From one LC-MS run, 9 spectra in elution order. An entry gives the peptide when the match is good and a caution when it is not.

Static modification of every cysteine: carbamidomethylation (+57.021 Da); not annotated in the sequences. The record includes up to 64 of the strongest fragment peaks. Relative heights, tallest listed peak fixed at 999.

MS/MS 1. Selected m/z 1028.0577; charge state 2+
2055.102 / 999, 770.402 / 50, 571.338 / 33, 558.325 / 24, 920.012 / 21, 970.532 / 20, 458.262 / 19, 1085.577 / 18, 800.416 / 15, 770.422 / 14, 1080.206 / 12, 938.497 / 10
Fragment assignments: 458.26 (b_4), 558.33 (y_5), 571.34 (b_5), 770.40 (y_7), 800.42 (b_8), 920.01 (y_18^2), 970.53 (b_10), 1085.58 (y_10), 2055.10 (prec)
Candidate sequences:
- TDKLIGGN[+0.9840]AVTTIPDADKPK, probability 85%
Bonds covered: 7 of 19

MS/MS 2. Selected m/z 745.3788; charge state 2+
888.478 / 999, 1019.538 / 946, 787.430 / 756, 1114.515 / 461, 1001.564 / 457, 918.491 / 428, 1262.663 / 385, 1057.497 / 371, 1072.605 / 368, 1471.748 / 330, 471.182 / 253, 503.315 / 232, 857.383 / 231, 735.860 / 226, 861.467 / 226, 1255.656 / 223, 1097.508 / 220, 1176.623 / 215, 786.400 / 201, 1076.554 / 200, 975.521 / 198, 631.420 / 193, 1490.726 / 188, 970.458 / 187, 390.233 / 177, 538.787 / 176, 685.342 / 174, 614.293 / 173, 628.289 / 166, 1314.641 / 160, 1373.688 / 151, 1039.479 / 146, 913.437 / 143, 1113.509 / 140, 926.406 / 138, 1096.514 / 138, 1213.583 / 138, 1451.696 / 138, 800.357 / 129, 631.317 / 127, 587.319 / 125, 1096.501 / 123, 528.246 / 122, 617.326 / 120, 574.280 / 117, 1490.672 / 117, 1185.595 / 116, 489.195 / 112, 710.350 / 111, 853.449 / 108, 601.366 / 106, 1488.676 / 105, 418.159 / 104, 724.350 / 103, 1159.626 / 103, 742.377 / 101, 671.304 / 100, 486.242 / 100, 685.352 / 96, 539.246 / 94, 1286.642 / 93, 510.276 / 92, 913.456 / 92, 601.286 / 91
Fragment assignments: 418.16 (b_4), 471.18 (b_5-H2O), 489.20 (b_5), 601.37 (y_5), 787.43 (y_7), 888.48 (y_8), 1001.56 (y_9), 1072.61 (y_10), 1159.63 (y_11), 1255.66 (y_12-H2O)
Candidate sequences:
- SQ[+0.9840]NSALTGENNLLK, probability 85%
- SQN[+0.9840]SALTGENNLLK, probability 5%
These differ only in where the modification sits.
Bonds covered: 6 of 13

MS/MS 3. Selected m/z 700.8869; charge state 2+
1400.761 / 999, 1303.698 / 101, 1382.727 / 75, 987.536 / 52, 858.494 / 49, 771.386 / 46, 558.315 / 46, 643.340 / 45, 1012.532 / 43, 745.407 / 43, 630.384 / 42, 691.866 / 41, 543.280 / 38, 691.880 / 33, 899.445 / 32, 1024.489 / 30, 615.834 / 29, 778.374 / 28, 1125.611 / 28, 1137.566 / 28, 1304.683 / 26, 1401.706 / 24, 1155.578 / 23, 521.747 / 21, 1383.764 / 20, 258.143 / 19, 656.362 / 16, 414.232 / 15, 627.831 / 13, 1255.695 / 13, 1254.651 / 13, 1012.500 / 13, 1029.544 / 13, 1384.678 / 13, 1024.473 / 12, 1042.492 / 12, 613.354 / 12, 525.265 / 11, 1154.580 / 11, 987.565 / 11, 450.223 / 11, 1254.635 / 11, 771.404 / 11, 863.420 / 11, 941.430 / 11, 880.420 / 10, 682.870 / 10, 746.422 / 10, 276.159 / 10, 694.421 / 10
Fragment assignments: 258.14 (a_3), 276.16 (y_2), 414.23 (b_4), 450.22 (b_8^2), 525.27 (b_5-H2O), 543.28 (b_5), 558.32 (y_9^2), 613.35 (y_5-NH3), 615.83 (y_10^2), 627.83 (b_11^2), 630.38 (y_5), 656.36 (b_6), 691.88 (prec-H2O^2), 745.41 (y_6), 771.39 (b_7), 858.49 (y_7), 899.45 (b_8), 987.54 (y_8), 1012.53 (b_9), 1125.61 (b_10), 1254.65 (b_11), 1400.76 (prec)
Candidate sequences:
- LGDKQ[+0.9840]IN[+0.9840]QLIEK, probability 99%
Bonds covered: 10 of 11

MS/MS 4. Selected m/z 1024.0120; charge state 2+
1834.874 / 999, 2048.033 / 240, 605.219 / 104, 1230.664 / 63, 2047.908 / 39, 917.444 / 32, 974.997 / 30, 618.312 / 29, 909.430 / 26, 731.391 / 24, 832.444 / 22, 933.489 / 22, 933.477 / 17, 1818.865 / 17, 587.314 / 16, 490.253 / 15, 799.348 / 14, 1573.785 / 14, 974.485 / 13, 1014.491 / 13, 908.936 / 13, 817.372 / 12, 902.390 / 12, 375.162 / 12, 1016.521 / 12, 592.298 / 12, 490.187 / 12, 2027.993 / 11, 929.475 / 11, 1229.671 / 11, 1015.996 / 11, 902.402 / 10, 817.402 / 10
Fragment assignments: 490.25 (y_4), 587.31 (b_5), 605.22 (int(PYNDD)), 618.31 (y_5), 731.39 (y_6), 817.37 (b_7), 832.44 (y_7), 908.94 (y_16-H2O^2), 909.43 (y_16-NH3^2), 933.49 (y_8), 974.49 (y_17^2), 1230.66 (y_11), 1834.87 (y_16)
Candidate sequences:
- VIPYNDDPSITTIQDIN[+0.9840]K, probability 85%
- VIPYNDDPSITTIQ[+0.9840]DINK, probability 5%
These differ only in where the modification sits.
Bonds covered: 9 of 17

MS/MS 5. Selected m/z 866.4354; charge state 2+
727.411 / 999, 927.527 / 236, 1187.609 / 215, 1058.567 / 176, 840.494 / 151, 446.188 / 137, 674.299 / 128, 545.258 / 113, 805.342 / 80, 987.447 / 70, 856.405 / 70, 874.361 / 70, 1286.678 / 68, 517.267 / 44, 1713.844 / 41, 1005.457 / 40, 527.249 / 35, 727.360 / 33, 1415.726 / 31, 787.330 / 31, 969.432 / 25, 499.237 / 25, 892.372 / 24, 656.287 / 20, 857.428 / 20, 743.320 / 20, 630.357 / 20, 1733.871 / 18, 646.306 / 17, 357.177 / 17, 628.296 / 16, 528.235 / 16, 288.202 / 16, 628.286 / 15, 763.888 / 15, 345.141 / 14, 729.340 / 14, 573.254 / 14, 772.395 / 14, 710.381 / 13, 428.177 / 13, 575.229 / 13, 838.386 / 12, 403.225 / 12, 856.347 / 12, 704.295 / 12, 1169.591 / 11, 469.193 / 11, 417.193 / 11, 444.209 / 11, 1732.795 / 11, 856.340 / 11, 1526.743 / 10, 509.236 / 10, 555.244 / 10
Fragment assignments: 288.20 (y_2), 345.14 (int(SQQ[+0.9840])), 357.18 (int(QQ[+0.9840]V)), 403.23 (y_3), 428.18 (b_4-H2O), 444.21 (int(SQQ[+0.9840]V)), 446.19 (b_4), 517.27 (y_4), 527.25 (b_5-H2O), 528.24 (b_5-NH3), 545.26 (b_5), 630.36 (y_5), 646.31 (a_6), 656.29 (b_6-H2O), 674.30 (b_6), 710.38 (y_6-NH3), 727.41 (y_6), 772.40 (y_13^2), 787.33 (b_7-H2O), 805.34 (b_7), 840.49 (y_7), 857.43 (prec-H2O^2), 874.36 (b_8-H2O), 892.37 (b_8), 927.53 (y_8), 987.45 (b_9-H2O), 1005.46 (b_9), 1058.57 (y_9), 1169.59 (y_10-H2O), 1187.61 (y_10), 1286.68 (y_11), 1415.73 (y_12), 1526.74 (y_13-NH3)
Candidate sequences:
- TSQQ[+0.9840]VEMSIPINDLR, probability 85%
- TSQ[+0.9840]QVEMSIPINDLR, probability 10%
These differ only in where the modification sits.
Bonds covered: 12 of 14

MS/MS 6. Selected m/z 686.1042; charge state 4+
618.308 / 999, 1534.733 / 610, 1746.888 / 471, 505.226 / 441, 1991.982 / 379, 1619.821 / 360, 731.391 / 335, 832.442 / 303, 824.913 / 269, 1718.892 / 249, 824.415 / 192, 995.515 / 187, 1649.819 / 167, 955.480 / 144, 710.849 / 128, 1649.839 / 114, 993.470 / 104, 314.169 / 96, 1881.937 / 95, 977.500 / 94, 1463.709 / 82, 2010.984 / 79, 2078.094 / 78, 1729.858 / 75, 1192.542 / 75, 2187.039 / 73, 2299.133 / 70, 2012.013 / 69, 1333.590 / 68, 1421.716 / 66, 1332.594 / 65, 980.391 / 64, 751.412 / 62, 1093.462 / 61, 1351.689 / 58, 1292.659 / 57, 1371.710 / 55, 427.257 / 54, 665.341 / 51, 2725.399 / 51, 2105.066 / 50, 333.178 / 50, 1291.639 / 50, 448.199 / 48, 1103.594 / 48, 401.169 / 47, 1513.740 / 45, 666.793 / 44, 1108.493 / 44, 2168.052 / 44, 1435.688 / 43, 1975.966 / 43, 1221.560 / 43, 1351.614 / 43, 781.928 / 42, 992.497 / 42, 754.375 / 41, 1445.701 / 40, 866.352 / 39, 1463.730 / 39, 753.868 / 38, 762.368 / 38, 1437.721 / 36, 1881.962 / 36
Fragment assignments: 314.17 (b_3), 333.18 (y_3), 401.17 (int(IGDD)), 427.26 (b_4), 448.20 (y_4), 505.23 (y_5), 618.31 (y_6), 710.85 (b_13^2), 731.39 (y_7), 824.42 (b_15^2), 824.91 (b_15^2 isotope), 832.44 (y_8), 955.48 (b_17^2), 977.50 (y_9-H2O), 995.52 (y_9), 1291.64 (b_12), 1534.73 (b_14), 1718.89 (a_16), 1729.86 (b_16-NH3), 1746.89 (b_16), 2010.98 (b_18), 2187.04 (y_20)
Candidate sequences:
- AIELKPDMANAHQ[+0.9840]NLVYTIIGDDAK, probability 70%
- AIELKPDMAN[+0.9840]AHQNLVYTIIGDDAK, probability 20%
These differ only in where the modification sits.

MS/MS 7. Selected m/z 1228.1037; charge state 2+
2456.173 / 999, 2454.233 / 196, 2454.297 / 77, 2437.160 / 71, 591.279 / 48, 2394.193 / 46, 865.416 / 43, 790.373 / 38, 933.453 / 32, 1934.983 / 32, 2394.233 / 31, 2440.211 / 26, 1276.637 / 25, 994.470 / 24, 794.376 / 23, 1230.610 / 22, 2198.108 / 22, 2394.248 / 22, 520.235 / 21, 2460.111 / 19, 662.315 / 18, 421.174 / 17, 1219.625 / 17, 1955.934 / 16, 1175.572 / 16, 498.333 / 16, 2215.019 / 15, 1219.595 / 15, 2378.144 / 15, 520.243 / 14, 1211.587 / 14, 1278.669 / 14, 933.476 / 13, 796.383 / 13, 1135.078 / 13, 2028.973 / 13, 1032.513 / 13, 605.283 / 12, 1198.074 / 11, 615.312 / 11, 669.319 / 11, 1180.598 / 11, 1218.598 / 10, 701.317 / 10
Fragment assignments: 421.17 (b_4), 520.24 (b_5), 591.28 (b_6), 605.28 (y_7), 662.32 (b_7), 790.37 (b_8), 933.45 (y_10), 1032.51 (y_11), 1218.60 (prec-H2O^2), 1278.67 (y_13), 1934.98 (y_20)
Candidate sequences:
- DAAYVAAQN[+0.9840]GTIVFVNTLDGSAAGK via the M+1 peak, probability 75%

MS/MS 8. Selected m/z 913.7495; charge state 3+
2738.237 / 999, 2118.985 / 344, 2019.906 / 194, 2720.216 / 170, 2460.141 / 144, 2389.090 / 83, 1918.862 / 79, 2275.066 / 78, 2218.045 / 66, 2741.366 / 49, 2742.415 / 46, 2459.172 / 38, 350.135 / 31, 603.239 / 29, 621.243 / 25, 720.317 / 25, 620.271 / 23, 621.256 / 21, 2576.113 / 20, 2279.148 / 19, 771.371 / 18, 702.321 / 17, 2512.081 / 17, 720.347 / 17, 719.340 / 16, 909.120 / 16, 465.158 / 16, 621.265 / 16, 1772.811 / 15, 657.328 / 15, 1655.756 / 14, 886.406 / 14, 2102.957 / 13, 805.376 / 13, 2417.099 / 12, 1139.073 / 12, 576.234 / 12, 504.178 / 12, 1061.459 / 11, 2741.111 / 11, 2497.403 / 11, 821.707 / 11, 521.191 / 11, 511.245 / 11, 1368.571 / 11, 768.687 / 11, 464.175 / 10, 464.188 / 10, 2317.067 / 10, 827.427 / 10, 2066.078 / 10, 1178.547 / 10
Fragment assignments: 350.14 (b_3), 465.16 (b_4), 504.18 (b_5-H2O), 603.24 (b_6-H2O), 621.26 (b_6), 702.32 (b_7-H2O), 720.32 (b_7), 771.37 (y_7), 886.41 (y_16^2), 1918.86 (y_17), 2019.91 (y_18), 2118.99 (y_19), 2218.05 (y_20), 2275.07 (y_21), 2576.11 (y_24)
Candidate sequences:
- YDAN[+0.9840]GVVTFDTQDTGFVHSSYGMVK, probability 50%
- YDANGVVTFDTQDTGFVHSSYGMVK via the M+1 peak, probability 35%
The 1 Da shift has two readings: isotope or deamidation.

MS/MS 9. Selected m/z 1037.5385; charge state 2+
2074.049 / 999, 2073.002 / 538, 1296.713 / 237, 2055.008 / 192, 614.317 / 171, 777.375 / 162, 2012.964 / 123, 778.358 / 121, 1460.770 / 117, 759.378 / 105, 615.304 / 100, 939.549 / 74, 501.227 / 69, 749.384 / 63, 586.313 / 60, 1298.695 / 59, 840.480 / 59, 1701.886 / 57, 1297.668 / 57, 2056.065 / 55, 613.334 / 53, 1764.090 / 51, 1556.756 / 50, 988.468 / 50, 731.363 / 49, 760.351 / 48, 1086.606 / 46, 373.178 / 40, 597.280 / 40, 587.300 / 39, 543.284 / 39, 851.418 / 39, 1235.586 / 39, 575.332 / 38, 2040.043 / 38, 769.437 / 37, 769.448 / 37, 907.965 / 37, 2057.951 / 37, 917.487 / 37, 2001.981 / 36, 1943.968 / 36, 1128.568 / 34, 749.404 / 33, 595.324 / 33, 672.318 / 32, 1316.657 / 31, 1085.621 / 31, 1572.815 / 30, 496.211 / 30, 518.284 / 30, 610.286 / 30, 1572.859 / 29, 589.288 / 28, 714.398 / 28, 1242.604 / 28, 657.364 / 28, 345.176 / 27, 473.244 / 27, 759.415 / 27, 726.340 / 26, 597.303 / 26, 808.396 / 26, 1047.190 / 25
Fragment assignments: 345.18 (a_4), 373.18 (b_4), 501.23 (b_5), 575.33 (y_5), 597.28 (b_6-NH3), 614.32 (b_6), 749.38 (a_7), 759.38 (b_7-H2O), 760.35 (b_7-NH3), 777.38 (b_7), 988.47 (b_9), 1086.61 (y_10), 1460.77 (y_13), 1701.89 (y_15)
Candidate sequences:
- N[+0.9840]SGIQIYPNPVSDILN[+0.9840]VTK, probability 55%
- N[+0.9840]SGIQIYPNPVSDILNVTK via the M+1 peak, probability 10%
- NSGIQ[+0.9840]IYPNPVSDILN[+0.9840]VTK, probability 5%

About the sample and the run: The origin of the sample is Chryseobacterium nematophagum. The sample: material: culture supernatant (secreted proteins); genotype: wild type; time: overnight culture; extract: TCA precipitation. Proteins were digested with trypsin. The instrument used was timsTOF HT.